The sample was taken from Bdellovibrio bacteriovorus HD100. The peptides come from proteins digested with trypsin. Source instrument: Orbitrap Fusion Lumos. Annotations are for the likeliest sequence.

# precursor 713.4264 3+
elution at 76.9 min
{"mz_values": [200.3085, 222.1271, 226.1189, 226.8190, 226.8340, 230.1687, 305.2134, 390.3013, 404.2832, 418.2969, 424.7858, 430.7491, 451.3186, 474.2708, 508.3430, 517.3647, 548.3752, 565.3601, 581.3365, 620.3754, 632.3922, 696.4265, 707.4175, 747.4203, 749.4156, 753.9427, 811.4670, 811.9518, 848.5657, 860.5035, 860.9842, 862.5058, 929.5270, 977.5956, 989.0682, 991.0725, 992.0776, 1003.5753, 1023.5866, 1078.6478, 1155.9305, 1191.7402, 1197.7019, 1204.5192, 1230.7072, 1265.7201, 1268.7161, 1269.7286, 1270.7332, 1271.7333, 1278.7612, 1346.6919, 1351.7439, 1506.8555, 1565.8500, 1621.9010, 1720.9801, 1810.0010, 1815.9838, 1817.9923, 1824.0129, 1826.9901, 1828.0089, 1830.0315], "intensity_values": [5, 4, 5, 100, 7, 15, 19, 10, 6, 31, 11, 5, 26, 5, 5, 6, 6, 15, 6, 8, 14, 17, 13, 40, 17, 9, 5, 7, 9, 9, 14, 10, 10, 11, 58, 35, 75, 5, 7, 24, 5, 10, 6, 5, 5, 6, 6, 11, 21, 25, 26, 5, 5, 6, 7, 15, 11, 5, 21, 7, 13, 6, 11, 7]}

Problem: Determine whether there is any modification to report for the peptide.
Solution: Yes (a TMTpro tag on the N-terminus and a TMTpro tag on K13).

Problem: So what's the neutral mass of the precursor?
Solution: Taking the proton mass 1.00728 off the m/z and then multiplying by 3 gives 2137.257 Da.

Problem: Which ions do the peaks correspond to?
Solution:
- 848.5657: y5
- 424.7858: y5++
- 977.5956: y6 +E
- 1078.6478: y7 +T
- 1191.7402: y8 +I
- 1278.7612: y9 +S
- 696.4265: y10++ +I
- 1506.8555: y11 +D
- 753.9427: y11++
- 1621.9010: y12 +D
- 811.4670: y12++
- 1720.9801: y13 +V
- 860.9842: y13++
- 418.2969: b1 +[+304.2071]-I
- 517.3647: b2 +V
- 632.3922: b3 +D
- 747.4203: b4 +D
- 860.5035: b5 +I
- 929.5270: b6-H2O
- 390.3013: a1
- 707.4175: p-H2O+++
- 305.2134: tag ion

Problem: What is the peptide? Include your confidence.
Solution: [+304.2071]-IVDDISITEAAVK[+304.2071]R
Match confidence: confident

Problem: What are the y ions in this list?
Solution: y5, y6, y7, y8, y9, y10, y11, y12 and y13.

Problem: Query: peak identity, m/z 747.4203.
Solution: m/z 747.4203 is labelled b4, which refers to the first 4 residues (IVDD), charge 1+.

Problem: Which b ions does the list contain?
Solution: b1, b2, b3, b4 and b5.